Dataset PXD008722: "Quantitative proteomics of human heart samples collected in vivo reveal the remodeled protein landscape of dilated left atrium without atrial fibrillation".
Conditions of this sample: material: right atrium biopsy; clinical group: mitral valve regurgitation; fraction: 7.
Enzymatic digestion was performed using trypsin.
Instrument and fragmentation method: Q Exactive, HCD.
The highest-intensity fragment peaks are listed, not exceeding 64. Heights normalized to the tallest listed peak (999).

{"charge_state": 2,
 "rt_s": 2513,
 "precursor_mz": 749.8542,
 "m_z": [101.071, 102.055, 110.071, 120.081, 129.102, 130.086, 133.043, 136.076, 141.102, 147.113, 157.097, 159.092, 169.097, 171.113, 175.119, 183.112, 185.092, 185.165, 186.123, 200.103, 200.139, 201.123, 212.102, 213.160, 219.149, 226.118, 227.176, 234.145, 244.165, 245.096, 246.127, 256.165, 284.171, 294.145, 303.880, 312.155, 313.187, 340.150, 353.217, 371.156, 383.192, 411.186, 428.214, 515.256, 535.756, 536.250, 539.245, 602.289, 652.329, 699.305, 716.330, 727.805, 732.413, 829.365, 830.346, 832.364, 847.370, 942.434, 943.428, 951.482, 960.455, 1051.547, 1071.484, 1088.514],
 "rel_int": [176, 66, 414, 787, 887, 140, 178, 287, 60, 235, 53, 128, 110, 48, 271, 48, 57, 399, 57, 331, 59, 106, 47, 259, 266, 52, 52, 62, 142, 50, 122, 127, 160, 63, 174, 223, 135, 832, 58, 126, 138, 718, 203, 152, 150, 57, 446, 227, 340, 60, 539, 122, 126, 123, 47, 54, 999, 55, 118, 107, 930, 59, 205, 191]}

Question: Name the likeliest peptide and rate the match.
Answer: (-17.03)-QDLAQLMNSSGSHK
How sure: confident
Also possible: none

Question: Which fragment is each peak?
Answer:
Q immonium 101.071
H immonium 110.071
y1-H2O 129.102
y1-NH3 130.086
y1 147.113
int(AQ) 200.103
y2 284.171
a3 312.155
int(LAQ) 313.187
b3 340.150
a4 383.192
b4 411.186
int(DLAQ) 428.214
y5 515.256
y10-H2O++ 535.756
y10-NH3++ 536.250
b5 539.245
y6 602.289
b6 652.329
y7-NH3 699.305
y7 716.330
y8-H2O 829.365
y8-NH3 830.346
y8 847.370
y9-NH3 943.428
y9 960.455
b10 1071.484
y10 1088.514

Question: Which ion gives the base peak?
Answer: m/z 847.370 = y8; the last 8 residues (MNSSGSHK), charge 1+.